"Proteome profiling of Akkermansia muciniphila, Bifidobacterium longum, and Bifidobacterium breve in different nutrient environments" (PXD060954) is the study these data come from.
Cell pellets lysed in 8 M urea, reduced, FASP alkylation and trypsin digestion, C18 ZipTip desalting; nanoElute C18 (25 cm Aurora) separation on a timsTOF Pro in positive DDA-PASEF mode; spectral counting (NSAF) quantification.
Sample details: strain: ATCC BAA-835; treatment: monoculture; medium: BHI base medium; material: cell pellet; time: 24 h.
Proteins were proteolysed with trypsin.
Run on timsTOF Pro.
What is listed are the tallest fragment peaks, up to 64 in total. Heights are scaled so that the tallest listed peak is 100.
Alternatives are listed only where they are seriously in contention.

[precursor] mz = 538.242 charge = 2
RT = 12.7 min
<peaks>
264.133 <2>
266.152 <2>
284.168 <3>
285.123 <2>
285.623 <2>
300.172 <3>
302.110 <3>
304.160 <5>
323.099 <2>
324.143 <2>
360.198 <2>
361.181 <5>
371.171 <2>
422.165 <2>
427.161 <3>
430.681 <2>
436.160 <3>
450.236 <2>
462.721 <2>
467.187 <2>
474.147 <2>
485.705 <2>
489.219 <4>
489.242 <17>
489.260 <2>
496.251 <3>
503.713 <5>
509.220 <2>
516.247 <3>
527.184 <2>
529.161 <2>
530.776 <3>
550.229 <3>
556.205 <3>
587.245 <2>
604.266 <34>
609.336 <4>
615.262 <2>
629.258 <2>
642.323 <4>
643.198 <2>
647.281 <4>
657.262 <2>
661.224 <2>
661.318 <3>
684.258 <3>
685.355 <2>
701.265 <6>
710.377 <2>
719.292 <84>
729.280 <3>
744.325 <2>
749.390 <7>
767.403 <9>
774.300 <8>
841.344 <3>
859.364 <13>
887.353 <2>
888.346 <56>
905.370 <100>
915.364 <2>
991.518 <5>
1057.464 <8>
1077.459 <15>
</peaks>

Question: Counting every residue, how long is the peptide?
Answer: Residue count: 9.

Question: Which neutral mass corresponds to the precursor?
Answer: Mass (neutral) 1074.469 Da, computed as (m/z − 1.00728) × 2.

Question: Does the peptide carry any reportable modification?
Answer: No, none to report.

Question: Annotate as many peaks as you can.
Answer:
300.17 → int IW
302.11 → int WD
361.18 → y3
474.15 → int DDQD
489.24 → y4
587.25 → b5
604.27 → y5
719.29 → y6
887.35 → y7-H2O
888.35 → y7-NH3
905.37 → y7

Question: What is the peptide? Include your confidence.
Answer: GIWDDQDAR - 0.99

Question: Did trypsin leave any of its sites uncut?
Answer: None.

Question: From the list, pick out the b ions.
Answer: b5.